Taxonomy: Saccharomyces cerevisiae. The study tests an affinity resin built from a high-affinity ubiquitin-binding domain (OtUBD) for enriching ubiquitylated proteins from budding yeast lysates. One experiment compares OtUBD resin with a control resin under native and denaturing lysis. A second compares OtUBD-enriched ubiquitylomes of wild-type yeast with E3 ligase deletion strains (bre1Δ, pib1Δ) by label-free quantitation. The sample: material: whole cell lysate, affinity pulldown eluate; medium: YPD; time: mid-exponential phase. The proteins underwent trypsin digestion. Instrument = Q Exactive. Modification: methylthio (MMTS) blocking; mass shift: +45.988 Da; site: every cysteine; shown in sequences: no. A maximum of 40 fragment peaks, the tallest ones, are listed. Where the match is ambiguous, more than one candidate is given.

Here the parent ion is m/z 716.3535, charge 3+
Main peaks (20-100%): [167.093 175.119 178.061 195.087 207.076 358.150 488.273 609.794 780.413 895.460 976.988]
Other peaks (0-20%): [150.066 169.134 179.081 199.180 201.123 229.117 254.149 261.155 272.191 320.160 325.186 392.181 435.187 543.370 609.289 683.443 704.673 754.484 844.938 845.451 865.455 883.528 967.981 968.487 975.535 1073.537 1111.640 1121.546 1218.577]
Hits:
#1 GHYTEGAELVDSVMDVIRR (0.90)
Modified residues: none
Precursor mass error: -4.2 ppm
Matched intensity: 53%
Backbone bonds with an ion: 7 of 18
Peak labels:
195.087  b2
976.988  y17^2+
895.460  y16^2+
167.093  a2
358.150  b3
780.413  y14^2+
175.119  y1
488.273  y8^2+
543.370  y4
844.938  y15^2+
975.535  y8
968.487  y17-H2O^2+ isotope
272.191  y4^2+
1073.537  y9-NH3
967.981  y17-H2O^2+